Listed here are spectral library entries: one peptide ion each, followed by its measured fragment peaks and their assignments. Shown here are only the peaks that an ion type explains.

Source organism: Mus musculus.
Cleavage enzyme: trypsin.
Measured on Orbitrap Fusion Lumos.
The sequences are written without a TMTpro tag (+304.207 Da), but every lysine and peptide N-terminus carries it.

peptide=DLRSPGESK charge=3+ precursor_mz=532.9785
1177.687 -- 100.0 y8+
420.241 -- 61.4 b1+
305.214 -- 37.1 intact tag
538.352 -- 25.3 y2+
821.469 -- 24.7 y5+
451.319 -- 20.9 y1+
1064.600 -- 20.8 y7+
689.425 -- 12.7 b3+
759.430 -- 12.1 b4-NH3+
724.415 -- 11.7 y4+
908.496 -- 10.8 y6+
Probability correct: 99%

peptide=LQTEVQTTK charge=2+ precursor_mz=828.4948
776.452 -- 100.0 b4+
418.300 -- 99.8 b1+
451.322 -- 62.6 y1+
875.521 -- 62.1 b5+
305.215 -- 59.8 intact tag
546.360 -- 59.0 b2+
1003.581 -- 56.3 b6+
653.419 -- 55.3 y3+
781.478 -- 54.4 y4+
552.370 -- 46.4 y2+
880.546 -- 41.3 y5+
390.305 -- 40.2 a1+
647.408 -- 27.9 b3+
819.986 -- 23.3 prec-NH3++
1104.630 -- 21.1 b7+
1110.639 -- 20.9 y7+
1238.696 -- 20.2 y8+
1221.675 -- 16.3 y8-NH3+
1009.590 -- 15.1 y6+
763.466 -- 12.9 y4-H2O+
847.528 -- 11.7 a5+
748.456 -- 10.4 a4+
Probability correct: 99%

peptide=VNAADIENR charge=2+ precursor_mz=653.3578
531.288 -- 100.0 y4+
289.161 -- 60.3 y2+
775.425 -- 58.1 b5+
175.119 -- 36.9 y1+
404.282 -- 26.1 b1+
305.214 -- 22.1 intact tag
902.430 -- 20.9 y8+
272.135 -- 20.3 y2-NH3+
376.287 -- 17.6 a1+
518.325 -- 13.7 b2+
589.361 -- 12.6 b3+
660.399 -- 10.9 b4+
1017.551 -- 10.4 b7+
888.508 -- 9.2 b6+
158.092 -- 8.4 y1-NH3+
788.386 -- 8.1 y7+
372.151 -- 7.5 internal-NAAD
885.404 -- 6.7 y8-NH3+
514.263 -- 6.5 y4-NH3+
717.352 -- 6.4 y6+
646.315 -- 6.4 y5+
418.203 -- 6.1 y3+
629.289 -- 5.7 y5-NH3+
Probability correct: 99%

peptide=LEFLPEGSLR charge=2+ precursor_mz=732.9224
305.214 -- 100.0 intact tag
175.119 -- 91.2 y1+
432.257 -- 71.1 y4+
418.299 -- 61.4 b1+
694.412 -- 50.5 b3+
658.350 -- 47.2 y6+
547.342 -- 44.8 b2+
1047.542 -- 33.9 y9+
390.304 -- 33.3 a1+
771.437 -- 32.8 y7+
918.503 -- 30.3 y8+
120.081 -- 28.5 immonium F
Probability correct: 99%

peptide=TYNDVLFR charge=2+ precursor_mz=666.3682
534.336 -- 100.0 y4+
798.389 -- 87.9 b4+
175.118 -- 52.7 y1+
305.212 -- 40.2 intact tag
897.456 -- 32.0 b5+
305.159 -- 21.1 y2-NH3+
1010.540 -- 17.2 b6+
120.080 -- 14.3 immonium F
406.260 -- 12.8 b1+
926.465 -- 11.1 y7+
649.367 -- 9.9 y5+
418.243 -- 9.4 y3-NH3+
435.268 -- 9.1 y3+
Probability correct: 99%

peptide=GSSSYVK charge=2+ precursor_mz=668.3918
451.320 -- 100.0 y1+
786.394 -- 78.3 b5+
885.462 -- 68.6 b6+
550.388 -- 39.4 y2+
623.331 -- 39.2 b4+
758.400 -- 30.5 a5+
305.214 -- 27.2 intact tag
713.451 -- 22.5 y3+
362.236 -- 21.0 b1+
536.300 -- 19.0 b3+
800.483 -- 17.3 y4+
449.268 -- 16.9 b2+
768.384 -- 16.3 b5-H2O+
887.514 -- 14.1 y5+
857.468 -- 12.9 a6+
974.549 -- 10.4 y6+
605.321 -- 10.2 b4-H2O+
595.337 -- 9.8 a4+
508.305 -- 8.5 a3+
421.273 -- 7.0 a2+
Probability correct: 99%